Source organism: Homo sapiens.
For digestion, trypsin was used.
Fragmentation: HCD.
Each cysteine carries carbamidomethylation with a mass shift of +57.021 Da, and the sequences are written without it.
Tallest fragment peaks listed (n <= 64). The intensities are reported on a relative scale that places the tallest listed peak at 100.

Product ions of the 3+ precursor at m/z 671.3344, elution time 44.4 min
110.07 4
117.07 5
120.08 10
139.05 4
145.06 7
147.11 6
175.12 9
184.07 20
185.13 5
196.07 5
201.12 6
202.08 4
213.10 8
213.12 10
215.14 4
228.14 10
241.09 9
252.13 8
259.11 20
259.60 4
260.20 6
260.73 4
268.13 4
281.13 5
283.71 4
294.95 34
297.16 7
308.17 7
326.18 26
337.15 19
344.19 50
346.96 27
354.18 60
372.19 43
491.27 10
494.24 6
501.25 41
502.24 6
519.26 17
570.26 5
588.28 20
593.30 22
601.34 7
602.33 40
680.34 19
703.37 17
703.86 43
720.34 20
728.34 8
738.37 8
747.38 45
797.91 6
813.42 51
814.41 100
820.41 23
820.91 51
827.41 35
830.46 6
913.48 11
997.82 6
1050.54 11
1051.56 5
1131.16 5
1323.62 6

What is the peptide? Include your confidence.
GSGGLFSPSTAHVPDGALGQ[+0.9840]R - 99%

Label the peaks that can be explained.
110.07 is imm(H), 117.07 is a2, 120.08 is imm(F), 145.06 is b2, 175.12 is y1, 184.07 is b3-H2O, 185.13 is int(AL), 202.08 is b3, 228.14 is int(GGL), 241.09 is b4-H2O, 259.11 is b4, 308.17 is int(AHV), 344.19 is a5, 354.18 is b5-H2O, 372.19 is b5, 491.27 is a6, 494.24 is int(PSTAH), 501.25 is b6-H2O, 519.26 is b6, 588.28 is b7-H2O, 593.30 is int(PSTAHV), 602.33 is y6, 703.86 is y14²⁺, 738.37 is y15-H2O²⁺, 747.38 is y15²⁺, 814.41 is y8, 820.91 is y16²⁺, 913.48 is y9, 1050.54 is y10

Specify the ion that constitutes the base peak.
The peak at m/z 814.41 comes from y8, that is, the last 8 residues (PDGALGQR), charge 1+.